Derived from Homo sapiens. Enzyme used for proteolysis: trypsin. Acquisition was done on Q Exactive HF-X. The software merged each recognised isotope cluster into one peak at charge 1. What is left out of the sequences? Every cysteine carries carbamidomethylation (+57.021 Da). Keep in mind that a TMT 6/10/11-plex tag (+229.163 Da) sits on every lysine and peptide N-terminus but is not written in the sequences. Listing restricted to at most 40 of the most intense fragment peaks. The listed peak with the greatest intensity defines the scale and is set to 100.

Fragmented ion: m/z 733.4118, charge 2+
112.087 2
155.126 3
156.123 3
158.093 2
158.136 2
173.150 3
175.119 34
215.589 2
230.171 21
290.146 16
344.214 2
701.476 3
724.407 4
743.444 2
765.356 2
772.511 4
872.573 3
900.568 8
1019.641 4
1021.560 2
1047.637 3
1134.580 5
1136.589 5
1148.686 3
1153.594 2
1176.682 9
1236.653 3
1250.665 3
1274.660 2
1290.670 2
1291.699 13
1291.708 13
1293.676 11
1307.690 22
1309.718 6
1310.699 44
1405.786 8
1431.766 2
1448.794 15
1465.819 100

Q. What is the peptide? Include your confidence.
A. NKAQFEDR (99%)

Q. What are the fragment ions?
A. 175.119: y1, 290.146: y2, 765.356: y6, 344.214: b1, 701.476: b2, 772.511: b3, 900.568: b4, 1047.637: b5, 1176.682: b6, 1291.708: b7, 158.093: y1-NH3, 872.573: a4, 1019.641: a5, 1148.686: a6, 724.407: prec-H2O(2+), 1465.819: prec, 112.087: immonium R-NH3, 230.171: cleaved tag

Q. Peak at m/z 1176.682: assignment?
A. Ion: b6. m/z: 1176.682. Corresponds to the first 6 residues (NKAQFE), charge 1+.

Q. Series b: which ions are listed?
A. b1, b2, b3, b4, b5, b6 and b7.

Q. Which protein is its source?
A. Protein dpy-30 homolog (DPY30, Q9C005), residues 91 to 98.

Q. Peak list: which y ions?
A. y1, y2 and y6.